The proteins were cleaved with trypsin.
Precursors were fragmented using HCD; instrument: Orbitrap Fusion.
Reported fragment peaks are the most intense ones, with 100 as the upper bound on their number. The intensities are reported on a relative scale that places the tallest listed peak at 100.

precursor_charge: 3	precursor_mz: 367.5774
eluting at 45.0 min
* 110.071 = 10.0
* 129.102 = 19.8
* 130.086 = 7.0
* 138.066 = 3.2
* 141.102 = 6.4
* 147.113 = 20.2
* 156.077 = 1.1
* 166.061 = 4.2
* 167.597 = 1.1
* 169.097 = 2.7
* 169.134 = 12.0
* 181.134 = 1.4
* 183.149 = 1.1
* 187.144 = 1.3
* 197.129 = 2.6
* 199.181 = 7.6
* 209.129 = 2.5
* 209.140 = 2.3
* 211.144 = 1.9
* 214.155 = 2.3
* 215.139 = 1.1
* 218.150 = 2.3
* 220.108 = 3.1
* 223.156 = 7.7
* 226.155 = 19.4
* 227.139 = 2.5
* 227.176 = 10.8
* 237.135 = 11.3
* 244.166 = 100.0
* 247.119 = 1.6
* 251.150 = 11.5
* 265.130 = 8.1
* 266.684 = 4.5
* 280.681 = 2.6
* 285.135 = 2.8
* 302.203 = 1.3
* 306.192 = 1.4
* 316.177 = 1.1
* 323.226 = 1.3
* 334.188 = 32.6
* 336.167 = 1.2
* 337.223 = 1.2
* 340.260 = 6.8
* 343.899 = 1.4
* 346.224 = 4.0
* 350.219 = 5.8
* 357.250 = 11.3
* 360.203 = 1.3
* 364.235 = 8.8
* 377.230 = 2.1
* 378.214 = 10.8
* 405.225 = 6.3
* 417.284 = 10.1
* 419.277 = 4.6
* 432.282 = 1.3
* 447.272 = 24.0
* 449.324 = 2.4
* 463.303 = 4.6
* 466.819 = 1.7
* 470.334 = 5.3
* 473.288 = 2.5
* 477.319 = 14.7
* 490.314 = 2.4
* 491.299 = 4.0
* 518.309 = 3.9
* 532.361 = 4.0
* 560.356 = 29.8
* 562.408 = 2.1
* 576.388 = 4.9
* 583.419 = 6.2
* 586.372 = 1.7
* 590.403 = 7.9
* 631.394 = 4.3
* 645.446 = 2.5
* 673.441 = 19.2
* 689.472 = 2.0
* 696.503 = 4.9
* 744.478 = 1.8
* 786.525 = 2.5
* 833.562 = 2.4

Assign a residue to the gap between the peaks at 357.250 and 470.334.
The residue matching the gap of 113.084 is leucine or isoleucine (L/I), residue mass 113.084.

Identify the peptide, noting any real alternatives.
APVHILIIPK [very high, 99%]

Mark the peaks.
110.071: imm(H)
129.102: y1-H2O
130.086: y1-NH3
141.102: a2
147.113: y1
169.097: b2
226.155: y2-H2O
227.139: y2-NH3
244.166: y2
334.188: int PVH
340.260: int ILI
343.899: y9^3
350.219: int VHI
357.250: y3
364.235: int HIL
377.230: a4
405.225: b4
417.284: y7^2
447.272: int PVHI
463.303: int VHIL
466.819: y8^2
470.334: y4
477.319: int HILI
490.314: a5
518.309: b5
560.356: int PVHIL
583.419: y5
631.394: b6
673.441: int PVHILI
696.503: y6
744.478: b7
833.562: y7